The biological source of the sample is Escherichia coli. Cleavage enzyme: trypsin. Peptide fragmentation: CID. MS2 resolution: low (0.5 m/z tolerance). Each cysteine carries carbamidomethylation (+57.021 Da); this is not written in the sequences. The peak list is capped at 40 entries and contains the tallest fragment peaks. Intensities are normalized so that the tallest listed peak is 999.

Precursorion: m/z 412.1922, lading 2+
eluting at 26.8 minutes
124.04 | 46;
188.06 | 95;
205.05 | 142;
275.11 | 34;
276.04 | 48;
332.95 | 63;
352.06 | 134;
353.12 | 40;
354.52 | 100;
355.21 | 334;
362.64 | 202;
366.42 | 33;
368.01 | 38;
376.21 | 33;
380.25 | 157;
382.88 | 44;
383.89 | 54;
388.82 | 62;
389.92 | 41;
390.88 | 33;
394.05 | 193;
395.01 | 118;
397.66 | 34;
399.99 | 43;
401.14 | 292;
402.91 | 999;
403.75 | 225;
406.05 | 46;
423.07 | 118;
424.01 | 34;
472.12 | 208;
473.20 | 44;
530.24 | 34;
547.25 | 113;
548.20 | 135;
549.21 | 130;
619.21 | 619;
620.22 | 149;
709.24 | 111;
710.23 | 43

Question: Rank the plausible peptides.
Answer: GM[Oxidation]FAPER, confident

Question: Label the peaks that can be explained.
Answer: 401.14 y3, 472.12 y4, 619.21 y5, 205.05 b2, 352.06 b3, 423.07 b4, 402.91 precursor-H2O++, 353.12 b3 isotope, 424.01 b4 isotope, 473.20 y4 isotope, 620.22 y5 isotope